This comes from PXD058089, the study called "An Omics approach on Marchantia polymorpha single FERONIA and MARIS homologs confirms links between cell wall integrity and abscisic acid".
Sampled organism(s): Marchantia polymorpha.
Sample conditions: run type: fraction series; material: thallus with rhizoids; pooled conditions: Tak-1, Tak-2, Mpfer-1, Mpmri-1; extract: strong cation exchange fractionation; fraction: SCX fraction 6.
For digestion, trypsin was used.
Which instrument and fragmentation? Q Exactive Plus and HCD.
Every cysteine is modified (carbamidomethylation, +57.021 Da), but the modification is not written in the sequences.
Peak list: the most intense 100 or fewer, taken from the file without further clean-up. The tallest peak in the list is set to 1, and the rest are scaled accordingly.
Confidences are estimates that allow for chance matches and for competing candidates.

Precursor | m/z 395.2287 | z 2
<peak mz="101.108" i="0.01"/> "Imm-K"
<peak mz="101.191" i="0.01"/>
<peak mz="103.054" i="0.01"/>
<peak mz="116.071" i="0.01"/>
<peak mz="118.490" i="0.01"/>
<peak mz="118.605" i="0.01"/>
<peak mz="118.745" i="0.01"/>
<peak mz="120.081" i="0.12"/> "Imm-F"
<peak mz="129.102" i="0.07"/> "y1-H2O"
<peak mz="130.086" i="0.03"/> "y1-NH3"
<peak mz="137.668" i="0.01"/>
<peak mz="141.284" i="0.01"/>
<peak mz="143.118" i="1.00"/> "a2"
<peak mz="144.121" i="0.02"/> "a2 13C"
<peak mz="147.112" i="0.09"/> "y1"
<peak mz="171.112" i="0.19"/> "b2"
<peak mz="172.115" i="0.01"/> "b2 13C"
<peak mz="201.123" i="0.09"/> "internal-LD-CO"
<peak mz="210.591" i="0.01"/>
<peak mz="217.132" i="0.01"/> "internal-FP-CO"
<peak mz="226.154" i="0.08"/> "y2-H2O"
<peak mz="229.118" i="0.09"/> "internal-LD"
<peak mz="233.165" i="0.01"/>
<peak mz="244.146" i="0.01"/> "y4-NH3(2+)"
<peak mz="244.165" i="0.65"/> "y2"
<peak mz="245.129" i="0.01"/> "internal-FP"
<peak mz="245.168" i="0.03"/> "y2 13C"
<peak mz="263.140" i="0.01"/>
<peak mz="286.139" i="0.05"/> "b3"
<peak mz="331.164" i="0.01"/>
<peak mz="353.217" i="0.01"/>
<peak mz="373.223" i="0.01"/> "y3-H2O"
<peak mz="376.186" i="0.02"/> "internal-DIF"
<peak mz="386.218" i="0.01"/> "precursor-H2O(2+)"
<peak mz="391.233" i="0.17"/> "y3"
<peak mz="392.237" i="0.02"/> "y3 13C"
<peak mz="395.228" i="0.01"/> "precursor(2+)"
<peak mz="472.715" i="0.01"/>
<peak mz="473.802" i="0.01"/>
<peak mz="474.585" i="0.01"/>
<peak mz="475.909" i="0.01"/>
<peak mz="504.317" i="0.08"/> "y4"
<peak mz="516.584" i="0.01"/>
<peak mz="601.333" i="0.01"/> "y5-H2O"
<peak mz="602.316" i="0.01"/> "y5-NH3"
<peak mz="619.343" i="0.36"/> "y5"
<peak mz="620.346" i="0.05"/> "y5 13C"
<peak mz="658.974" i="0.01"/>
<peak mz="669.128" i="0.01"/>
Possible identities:
1. GLDIFPK - 99%
Chemical formula: C38H60N8O10; Precursor mass error: -0.5 ppm; Source protein: Lipoxygenase (AXG93_2381s1250, A0A176VNA9); Protein positions: 388-394; Species: Marchantia polymorpha; Precursor neutral mass: 788.443 Da; Stretches of unproven order: G1-L2